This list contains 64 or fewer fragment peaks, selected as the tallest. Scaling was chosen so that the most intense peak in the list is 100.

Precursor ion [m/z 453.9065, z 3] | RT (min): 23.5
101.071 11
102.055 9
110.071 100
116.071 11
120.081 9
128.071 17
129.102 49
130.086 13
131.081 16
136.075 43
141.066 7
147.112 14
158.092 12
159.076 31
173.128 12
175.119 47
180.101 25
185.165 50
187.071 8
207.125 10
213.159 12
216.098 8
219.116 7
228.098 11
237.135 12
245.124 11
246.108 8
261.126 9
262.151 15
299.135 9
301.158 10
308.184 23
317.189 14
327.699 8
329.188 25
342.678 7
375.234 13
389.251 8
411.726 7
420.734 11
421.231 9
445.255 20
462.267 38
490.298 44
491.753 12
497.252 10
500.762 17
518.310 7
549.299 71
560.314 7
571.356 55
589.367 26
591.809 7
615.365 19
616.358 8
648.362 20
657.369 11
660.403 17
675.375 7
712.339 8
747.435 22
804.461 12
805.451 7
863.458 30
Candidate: IM[+15.9949]VHSQVSSISR
Match confidence: 0.99
Chemical formula: C56H98N18O19S
Calculated mass: 1358.6976 Da
Intensity explained: 35%
Bond coverage: 9 of 11
Ions assigned: 101.071 [immonium Q]; 110.071 [immonium H]; 158.092 [y1-NH3]; 175.119 [y1]; 245.124 [y2-NH3]; 261.126 [b2]; 262.151 [y2]; 375.234 [y3]; 462.267 [y4]; 491.753 [y9-H2O^2]; 497.252 [b4]; 500.762 [y9^2]; 549.299 [y5]; 648.362 [y6]; 712.339 [b6]; 863.458 [y8]

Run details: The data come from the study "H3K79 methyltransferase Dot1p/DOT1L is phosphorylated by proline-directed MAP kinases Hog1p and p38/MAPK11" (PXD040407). The sample analysed here came from Saccharomyces cerevisiae. Digested with trypsin. Acquisition was done on Q Exactive HF.